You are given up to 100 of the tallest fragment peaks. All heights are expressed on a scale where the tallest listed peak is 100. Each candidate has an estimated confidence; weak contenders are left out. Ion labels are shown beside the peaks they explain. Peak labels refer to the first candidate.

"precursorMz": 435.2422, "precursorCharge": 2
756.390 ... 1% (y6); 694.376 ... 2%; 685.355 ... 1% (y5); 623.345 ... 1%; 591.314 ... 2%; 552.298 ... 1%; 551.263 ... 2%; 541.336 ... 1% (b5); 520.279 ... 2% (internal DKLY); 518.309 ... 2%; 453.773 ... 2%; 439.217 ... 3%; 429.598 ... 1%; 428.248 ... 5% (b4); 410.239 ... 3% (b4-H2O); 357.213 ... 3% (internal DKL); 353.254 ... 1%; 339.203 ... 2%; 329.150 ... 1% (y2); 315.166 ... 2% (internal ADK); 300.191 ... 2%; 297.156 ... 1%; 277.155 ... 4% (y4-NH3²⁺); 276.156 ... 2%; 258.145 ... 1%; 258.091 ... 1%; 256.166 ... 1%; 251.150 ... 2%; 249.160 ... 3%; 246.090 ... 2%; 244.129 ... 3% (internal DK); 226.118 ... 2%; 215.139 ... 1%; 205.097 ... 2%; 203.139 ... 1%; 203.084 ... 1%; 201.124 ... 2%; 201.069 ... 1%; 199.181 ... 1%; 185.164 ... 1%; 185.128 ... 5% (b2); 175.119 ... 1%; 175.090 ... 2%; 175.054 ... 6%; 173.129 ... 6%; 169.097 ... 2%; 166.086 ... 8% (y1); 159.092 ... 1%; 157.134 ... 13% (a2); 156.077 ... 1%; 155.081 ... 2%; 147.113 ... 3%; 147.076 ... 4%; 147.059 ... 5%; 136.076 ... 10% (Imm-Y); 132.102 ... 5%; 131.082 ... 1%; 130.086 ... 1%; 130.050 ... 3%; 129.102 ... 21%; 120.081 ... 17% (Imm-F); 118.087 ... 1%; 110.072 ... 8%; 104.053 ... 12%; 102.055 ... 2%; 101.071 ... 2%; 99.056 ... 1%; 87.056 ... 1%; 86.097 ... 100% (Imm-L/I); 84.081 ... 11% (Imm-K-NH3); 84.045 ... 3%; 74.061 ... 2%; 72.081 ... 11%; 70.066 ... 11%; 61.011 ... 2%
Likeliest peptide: LADKLYF [doubtful]
Observed mass: 868.470 Da

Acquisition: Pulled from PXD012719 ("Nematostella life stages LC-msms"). Material from Nematostella vectensis was analysed. Digestion protease: trypsin. Fragmentation by HCD; spectra measured on Q Exactive.